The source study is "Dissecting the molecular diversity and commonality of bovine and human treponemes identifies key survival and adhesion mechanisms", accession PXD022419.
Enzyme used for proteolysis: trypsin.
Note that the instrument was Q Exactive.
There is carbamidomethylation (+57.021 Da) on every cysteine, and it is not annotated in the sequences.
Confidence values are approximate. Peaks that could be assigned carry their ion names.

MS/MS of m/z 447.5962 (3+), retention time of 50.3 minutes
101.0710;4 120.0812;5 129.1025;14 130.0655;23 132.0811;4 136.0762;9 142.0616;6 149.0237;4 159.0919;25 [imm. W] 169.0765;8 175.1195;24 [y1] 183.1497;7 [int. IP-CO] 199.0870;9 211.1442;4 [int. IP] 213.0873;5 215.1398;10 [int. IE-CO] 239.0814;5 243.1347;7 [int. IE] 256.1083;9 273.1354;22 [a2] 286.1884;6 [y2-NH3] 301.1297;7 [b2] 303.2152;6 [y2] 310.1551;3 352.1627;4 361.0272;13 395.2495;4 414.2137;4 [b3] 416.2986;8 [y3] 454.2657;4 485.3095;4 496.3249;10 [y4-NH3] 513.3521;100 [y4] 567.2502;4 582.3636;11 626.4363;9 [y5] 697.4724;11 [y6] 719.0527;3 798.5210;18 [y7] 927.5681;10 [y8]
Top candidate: NWIETAIPLKR (0.99)
Modified residues: none | Molecular formula: C62H101N17O16 | Theoretical neutral mass: 1339.7612 Da | Matched intensity: 65% | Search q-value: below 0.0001 | Protein: 3-oxoacyl-[acyl-carrier-protein] reductase (HMPREF9195_00446, A0AA87NNC8) | Residues: 203-213 | Observed mass: 1339.767 Da | Residues the ladder does not order: N1-W2